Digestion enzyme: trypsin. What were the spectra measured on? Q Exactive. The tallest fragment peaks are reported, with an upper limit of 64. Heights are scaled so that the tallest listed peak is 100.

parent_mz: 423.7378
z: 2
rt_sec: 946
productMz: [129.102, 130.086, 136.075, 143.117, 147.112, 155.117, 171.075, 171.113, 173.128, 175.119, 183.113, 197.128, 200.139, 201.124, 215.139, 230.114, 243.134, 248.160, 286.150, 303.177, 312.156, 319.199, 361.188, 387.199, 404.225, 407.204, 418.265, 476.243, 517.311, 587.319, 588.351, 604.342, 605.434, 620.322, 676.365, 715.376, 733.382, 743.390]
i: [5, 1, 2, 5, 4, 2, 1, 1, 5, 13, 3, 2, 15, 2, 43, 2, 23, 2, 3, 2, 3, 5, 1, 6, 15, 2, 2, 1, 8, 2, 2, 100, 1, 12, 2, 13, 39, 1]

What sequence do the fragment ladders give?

With m/z 423.7378 and charge 2+, the precursor has a neutral mass of 845.461 Da.

y ions: C-terminus first, starting mass water plus a proton (19.018):
y1 175.119: +156.101 = R
y2 303.177: +128.058 = Q
y3 404.225: +101.048 = T
y4 517.311: +113.086 = L/I
y5 604.342: +87.031 = S
y6 733.382: +129.040 = E
Last y -> MH+ (whole peptide): 113.09 = L/I

The matched sequence, IESITQR, has a theoretical mass of 845.461 Da. The steps do not tell L from I, so the letters chosen there are not shown by the ladders.

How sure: confident
Labelled peaks: 173.128 int SI-CO, 175.119 y1, 183.113 int SI-H2O, 201.124 int SI, 215.139 a2, 230.114 int TQ, 243.134 b2, 286.150 y2-NH3, 303.177 y2, 312.156 b3-H2O, 387.199 y3-NH3, 404.225 y3, 517.311 y4, 587.319 y5-NH3, 604.342 y5, 715.376 y6-H2O, 733.382 y6